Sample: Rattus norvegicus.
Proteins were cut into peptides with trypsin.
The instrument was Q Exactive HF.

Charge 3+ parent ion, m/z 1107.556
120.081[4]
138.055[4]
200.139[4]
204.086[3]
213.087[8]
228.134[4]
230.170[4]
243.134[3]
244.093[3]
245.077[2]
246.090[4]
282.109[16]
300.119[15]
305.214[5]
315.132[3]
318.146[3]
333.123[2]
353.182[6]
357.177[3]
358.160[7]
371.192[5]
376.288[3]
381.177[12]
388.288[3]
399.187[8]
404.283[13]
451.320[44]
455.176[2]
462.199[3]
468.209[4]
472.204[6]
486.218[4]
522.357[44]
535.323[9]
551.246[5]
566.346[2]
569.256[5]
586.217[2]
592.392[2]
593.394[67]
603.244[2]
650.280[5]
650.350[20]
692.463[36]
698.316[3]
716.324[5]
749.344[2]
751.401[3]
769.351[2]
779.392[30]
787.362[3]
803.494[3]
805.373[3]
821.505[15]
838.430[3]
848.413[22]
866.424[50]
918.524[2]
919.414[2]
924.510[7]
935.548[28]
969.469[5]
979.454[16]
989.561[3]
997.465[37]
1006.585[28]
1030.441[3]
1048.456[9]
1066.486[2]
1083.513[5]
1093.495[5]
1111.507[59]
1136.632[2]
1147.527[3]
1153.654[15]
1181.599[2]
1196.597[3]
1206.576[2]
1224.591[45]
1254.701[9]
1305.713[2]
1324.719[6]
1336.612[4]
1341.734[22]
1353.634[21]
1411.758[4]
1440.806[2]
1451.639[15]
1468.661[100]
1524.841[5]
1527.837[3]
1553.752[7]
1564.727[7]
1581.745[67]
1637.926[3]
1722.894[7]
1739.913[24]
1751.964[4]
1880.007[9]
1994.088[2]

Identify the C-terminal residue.
K, lysine.

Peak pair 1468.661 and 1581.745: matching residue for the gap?
Here the gap is 113.084, a match for leucine or isoleucine (L/I) with its residue mass of 113.084.

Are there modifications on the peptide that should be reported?
Yes, modified as follows: a TMTpro tag on the N-terminus and a TMTpro tag on K25.

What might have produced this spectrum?
[TMTpro]-VMDESMNLEDIPDSVSTFANEVAAK[TMTpro] [99%]

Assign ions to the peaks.
120.081 (F immonium) | 200.139 (int(NL-CO)) | 213.087 (int(PD)) | 228.134 (int(NL)) | 243.134 (int(LE)) | 244.093 (int(NE)) | 245.077 (int(DE)) | 246.090 (int(MN)) | 282.109 (int(PDS-H2O)) | 300.119 (int(PDS)) | 305.214 (cleaved tag) | 315.132 (int(ANE)) | 333.123 (int(SMN)) | 357.177 (int(NLE)) | 358.160 (int(LED)) | 371.192 (int(EVAA)) | 376.288 (a1) | 399.187 (int(PDSV)) | 404.283 (b1) | 451.320 (y1) | 462.199 (int(FANE)) | 472.204 (int(NLED)) | 486.218 (int(PDSVS)) | 522.357 (y2) | 535.323 (b2) | 593.394 (y3) | 650.350 (b3) | 692.463 (y4) | 751.401 (a4) | 779.392 (b4) | 803.494 (y5-H2O) | 821.505 (y5) | 838.430 (a5) | 848.413 (b5-H2O) | 866.424 (b5) | 918.524 (y6-NH3) | 935.548 (y6) | 969.469 (a6) | 979.454 (b6-H2O) | 989.561 (y7-NH3) | 997.465 (b6) | 1006.585 (y7) | 1083.513 (a7) | 1093.495 (b7-H2O) | 1111.507 (b7) | 1136.632 (y8-NH3) | 1153.654 (y8) | 1196.597 (a8) | 1206.576 (b8-H2O) | 1224.591 (b8) | 1254.701 (y9) | 1336.612 (b9-NH3) | 1341.734 (y10) | 1353.634 (b9) | 1440.806 (y11) | 1451.639 (b10-NH3) | 1468.661 (b10) | 1527.837 (y12) | 1553.752 (a11) | 1564.727 (b11-NH3) | 1581.745 (b11) | 1722.894 (y14-NH3) | 1739.913 (y14)

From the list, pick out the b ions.
b1, b2, b3, b4, b5, b6, b7, b8, b9, b10 and b11.

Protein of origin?
A-kinase anchor protein SPHKAP (Sphkap, P0C6C0), residues 1002 to 1026.

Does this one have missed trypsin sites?
Zero.